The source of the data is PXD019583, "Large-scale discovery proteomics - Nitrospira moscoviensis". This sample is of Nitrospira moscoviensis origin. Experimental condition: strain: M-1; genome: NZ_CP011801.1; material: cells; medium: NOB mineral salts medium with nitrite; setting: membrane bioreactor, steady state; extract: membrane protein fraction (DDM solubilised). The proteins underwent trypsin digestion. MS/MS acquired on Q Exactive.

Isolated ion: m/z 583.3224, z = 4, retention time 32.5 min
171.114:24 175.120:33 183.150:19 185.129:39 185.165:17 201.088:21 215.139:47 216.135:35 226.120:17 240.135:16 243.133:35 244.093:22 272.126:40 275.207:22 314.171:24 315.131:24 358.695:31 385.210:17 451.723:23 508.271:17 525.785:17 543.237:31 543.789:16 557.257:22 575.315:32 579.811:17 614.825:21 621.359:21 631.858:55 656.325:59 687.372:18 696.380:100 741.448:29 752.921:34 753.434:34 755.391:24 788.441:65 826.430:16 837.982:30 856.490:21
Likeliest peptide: VGDAAELVAIELVSRADASTSKK
Reliability: secure, 99%
Molecular formula: C99H172N28O36 | Calculated mass: 2329.2489 Da | Error: +5.0 ppm | Measured neutral mass: 2329.260 Da | Order not shown by the fragments: V1-D3, A4-E6, S14-D17, A18-S21
Assignments: 171.11 is int(VA), 185.13 is int(AI), 201.09 is int(AE), 215.14 is int(EL-CO), 216.14 is int(SK), 243.13 is int(EL), 244.09 is int(GDA), 272.13 is b3, 275.21 is y2, 314.17 is int(AEL), 315.13 is int(GDAA), 385.21 is int(AAEL), 525.79 is y10++, 543.24 is b6, 575.32 is y11++, 621.36 is y6, 631.86 is y12++, 656.33 is b7, 687.37 is y13-H2O++, 696.38 is y13++, 752.92 is y14++, 755.39 is b8, 788.44 is y15++, 826.43 is b9, 837.98 is y16++